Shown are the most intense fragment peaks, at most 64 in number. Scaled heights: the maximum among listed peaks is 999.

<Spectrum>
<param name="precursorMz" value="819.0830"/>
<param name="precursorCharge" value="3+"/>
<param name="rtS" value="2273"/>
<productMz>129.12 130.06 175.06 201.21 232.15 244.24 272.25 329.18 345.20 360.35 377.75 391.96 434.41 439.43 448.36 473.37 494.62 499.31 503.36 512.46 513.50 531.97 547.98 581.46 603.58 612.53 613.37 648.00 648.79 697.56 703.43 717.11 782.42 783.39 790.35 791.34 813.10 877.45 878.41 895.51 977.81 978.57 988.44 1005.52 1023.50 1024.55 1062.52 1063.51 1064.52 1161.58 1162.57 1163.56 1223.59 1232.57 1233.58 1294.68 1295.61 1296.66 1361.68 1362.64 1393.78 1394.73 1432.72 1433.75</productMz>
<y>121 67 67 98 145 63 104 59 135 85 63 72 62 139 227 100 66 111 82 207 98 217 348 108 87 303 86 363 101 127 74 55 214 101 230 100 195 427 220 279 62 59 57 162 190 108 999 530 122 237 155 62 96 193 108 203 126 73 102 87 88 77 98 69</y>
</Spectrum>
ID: SRTPGPWLQAEAVGQSSDDIKGR
Chance of being right: 0.99
Not ruled out: none
Elemental formula: C104H167N33O36; Calculated monoisotopic mass: 2454.2251 Da; Precursor error: +0.8 ppm; Matched intensity: 81%; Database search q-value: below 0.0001
Peaks accounted for: y1 (175.06), y2 (232.15), b2 (244.24), b3 (345.20), y3 (360.35), b7 2+ (391.96), y8 2+ or b8-H2O 2+ (439.43), b8 2+ (448.36), y4 (473.37), b5 (499.31), y9 2+ or b9-H2O 2+ (503.36), b9 2+ (512.46), y10 2+ (531.97), b10 2+ (547.98), y11 2+ (581.46), b11 2+ (612.53), b12 2+ (648.00), b13 2+ (697.56), y6 (703.43), b7 (782.42), b7 isotope (783.39), p-H2O 3+ (813.10), y8 (877.45), y8 isotope (878.41), b8 (895.51), y9-NH3 (988.44), y9 (1005.52), b9 (1023.50), b9 isotope (1024.55), y10 (1062.52), y10 isotope (1063.51), y11 (1161.58), y11 isotope (1162.57), b11 (1223.59), y12 (1232.57), y12 isotope (1233.58), b12 (1294.68), b12 isotope (1295.61), y13 (1361.68), y13 isotope (1362.64), b13 (1393.78), b13 isotope (1394.73), y14 (1432.72)

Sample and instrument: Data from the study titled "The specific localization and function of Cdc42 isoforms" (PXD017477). Sample organism: Homo sapiens. The sample: strain: HEK; material: cell lysate; extract: GFP-Trap immunoprecipitation, on-bead trypsin/LysC digest; time: 2 days after transfection. Digestion protease: trypsin. How were the spectra acquired? On Orbitrap Fusion, using HCD. Fragment masses are of low resolution, good to about 0.5 m/z.